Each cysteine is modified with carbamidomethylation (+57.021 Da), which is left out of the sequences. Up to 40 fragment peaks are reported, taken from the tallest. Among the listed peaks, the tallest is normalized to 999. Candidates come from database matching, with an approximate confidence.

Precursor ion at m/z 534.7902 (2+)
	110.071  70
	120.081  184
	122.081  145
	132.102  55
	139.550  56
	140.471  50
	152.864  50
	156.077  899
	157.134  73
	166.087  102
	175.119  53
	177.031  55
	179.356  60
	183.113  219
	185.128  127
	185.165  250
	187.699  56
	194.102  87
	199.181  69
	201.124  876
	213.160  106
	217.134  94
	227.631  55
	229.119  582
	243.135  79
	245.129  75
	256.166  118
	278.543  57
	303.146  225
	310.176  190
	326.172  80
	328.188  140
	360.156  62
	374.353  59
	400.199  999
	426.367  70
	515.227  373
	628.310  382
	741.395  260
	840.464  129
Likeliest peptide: EVVLIDPFH (99%)
Modifications: none | Elemental formula: C51H77N11O14 | Monoisotopic mass: 1067.5651 Da | Explained intensity: 78% | Bonds covered: 7 of 8 | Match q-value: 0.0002 | Taxon: Caenorhabditis elegans | Cleavage: one end was not made by the enzyme | Stretches of unproven order: E1-V2
Fragment ions:
immonium H: 110.071
immonium F: 120.081
y1: 156.077
int(VL-CO): 185.165
a2: 201.124
int(VL): 213.160
int(PF-CO): 217.134
b2: 229.119
int(PF): 245.129
y2: 303.146
b3-H2O: 310.176
int(IDP): 326.172
b3: 328.188
int(DPF): 360.156
y3: 400.199
y4: 515.227
y5: 628.310
y6: 741.395
y7: 840.464

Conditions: Taxonomy: Caenorhabditis elegans. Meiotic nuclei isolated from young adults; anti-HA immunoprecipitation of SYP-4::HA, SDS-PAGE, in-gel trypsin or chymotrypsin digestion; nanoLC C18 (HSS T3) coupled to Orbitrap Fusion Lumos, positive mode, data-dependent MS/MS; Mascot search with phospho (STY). Experimental condition: strain: syp-4::ha(ie29); gfp::cosa-1(meIs8); genotype: HA-tagged SYP-4, GFP-tagged COSA-1; material: meiotic nuclei from germline; time: young adult (48 hours after L1); medium: peptone-enriched nematode growth medium with E. coli OP50; treatment: bait: anti-HA antibody (SYP-4::HA); extract: anti-HA immunoprecipitation, in-gel digestion. The digestion used chymotrypsin.